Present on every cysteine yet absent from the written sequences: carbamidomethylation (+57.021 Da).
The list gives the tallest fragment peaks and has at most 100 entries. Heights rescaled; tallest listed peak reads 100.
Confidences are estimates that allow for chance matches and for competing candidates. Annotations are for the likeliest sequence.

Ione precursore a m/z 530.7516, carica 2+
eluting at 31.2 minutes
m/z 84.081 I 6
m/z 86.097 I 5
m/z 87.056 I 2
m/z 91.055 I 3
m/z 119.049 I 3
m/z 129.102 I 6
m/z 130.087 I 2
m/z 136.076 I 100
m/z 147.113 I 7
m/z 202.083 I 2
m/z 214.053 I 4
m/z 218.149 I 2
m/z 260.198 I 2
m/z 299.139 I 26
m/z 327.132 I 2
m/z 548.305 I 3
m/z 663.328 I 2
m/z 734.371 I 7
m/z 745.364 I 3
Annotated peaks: y(1) 147.113, y(2) 260.198, y(5) 548.305, y(6) 663.328, y(7) 734.371, b(2) 327.132, y(1)-H2O 129.102, y(1)-NH3 130.087, a(2) 299.139, int(SN) 202.083, imm(K-NH3) 84.081, imm(L/I) 86.097, imm(N) 87.056, imm(Y) 136.076
Proposed peptide: YYADSSNLK (very strong, 99%)
Modifications: none; Chemical formula: C47H69N11O17; Theoretical neutral mass: 1059.4873 Da; Error: +1.3 ppm; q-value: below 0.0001

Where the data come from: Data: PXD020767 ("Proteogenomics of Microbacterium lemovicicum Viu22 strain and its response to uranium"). The sample was obtained from Microbacterium sp. LEw-1055. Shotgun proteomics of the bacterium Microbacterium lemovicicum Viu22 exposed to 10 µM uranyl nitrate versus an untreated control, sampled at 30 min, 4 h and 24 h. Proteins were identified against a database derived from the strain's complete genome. The digestion used trypsin. Data acquired on Q Exactive HF.